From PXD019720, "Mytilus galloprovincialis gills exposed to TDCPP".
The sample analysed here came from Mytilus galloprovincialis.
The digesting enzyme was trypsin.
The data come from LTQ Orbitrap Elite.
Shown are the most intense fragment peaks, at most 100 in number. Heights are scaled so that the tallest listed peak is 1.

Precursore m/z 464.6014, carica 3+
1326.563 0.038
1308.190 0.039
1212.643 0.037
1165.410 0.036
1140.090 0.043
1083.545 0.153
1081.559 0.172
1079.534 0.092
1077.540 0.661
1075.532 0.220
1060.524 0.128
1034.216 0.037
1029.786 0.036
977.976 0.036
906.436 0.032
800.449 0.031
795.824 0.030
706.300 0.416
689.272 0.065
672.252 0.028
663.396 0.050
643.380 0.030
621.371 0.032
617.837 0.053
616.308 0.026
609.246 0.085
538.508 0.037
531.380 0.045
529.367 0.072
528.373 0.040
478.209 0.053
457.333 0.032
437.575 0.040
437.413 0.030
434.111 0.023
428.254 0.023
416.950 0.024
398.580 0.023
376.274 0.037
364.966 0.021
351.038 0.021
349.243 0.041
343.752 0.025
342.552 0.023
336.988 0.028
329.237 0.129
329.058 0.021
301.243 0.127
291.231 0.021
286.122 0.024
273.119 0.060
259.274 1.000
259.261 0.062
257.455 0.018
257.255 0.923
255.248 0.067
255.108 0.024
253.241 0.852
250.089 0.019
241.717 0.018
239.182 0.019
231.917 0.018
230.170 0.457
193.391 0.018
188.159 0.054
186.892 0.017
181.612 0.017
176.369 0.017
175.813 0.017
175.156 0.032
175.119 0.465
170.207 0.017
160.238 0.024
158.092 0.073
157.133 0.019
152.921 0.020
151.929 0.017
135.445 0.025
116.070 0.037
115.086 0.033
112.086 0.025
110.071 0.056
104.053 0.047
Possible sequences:
  [TMT6plex]-VK[TMT6plex]PMGMDR | confident, 98%
Monoisotopic mass: 1390.7831 Da
Precursor mass error: -0.5 ppm
Share of listed intensity explained: 25%
Cleavages seen: 5 of 7
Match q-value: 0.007
Observed mass: 1390.782 Da
Labelled peaks: 175.12 is y1; 230.17 is intact tag; 706.30 is y6; 329.24 is b1; 301.24 is a1; 609.25 is y5; 158.09 is y1-NH3; 689.27 is y6-NH3; 273.12 is y2-NH3; 478.21 is y4; 104.05 is imm M; 112.09 is imm R-NH3; 343.75 is b2++